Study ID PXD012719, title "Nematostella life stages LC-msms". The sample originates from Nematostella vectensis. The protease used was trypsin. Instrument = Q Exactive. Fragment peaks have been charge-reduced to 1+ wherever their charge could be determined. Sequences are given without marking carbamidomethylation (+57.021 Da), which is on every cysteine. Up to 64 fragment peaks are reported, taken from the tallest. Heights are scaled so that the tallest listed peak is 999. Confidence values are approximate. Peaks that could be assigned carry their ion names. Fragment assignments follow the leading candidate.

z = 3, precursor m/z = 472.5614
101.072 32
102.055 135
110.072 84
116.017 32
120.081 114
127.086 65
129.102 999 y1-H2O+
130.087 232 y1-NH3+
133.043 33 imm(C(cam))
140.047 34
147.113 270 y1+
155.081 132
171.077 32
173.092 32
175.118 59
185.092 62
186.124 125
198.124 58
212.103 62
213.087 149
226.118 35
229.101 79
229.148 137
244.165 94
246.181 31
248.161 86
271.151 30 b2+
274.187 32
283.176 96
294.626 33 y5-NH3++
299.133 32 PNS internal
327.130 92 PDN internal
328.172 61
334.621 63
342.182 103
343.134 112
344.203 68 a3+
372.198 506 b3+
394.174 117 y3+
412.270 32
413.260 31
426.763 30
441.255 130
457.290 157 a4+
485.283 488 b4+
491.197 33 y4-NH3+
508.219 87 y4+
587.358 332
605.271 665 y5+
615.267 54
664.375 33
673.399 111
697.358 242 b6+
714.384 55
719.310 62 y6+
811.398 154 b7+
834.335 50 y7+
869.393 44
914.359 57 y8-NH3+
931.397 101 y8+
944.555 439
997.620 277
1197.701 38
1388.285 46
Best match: RNTIPDNPNSCK [0.99]
Backbone bonds with an ion: 9 of 11
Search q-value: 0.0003
Precursor neutral mass: 1414.662 Da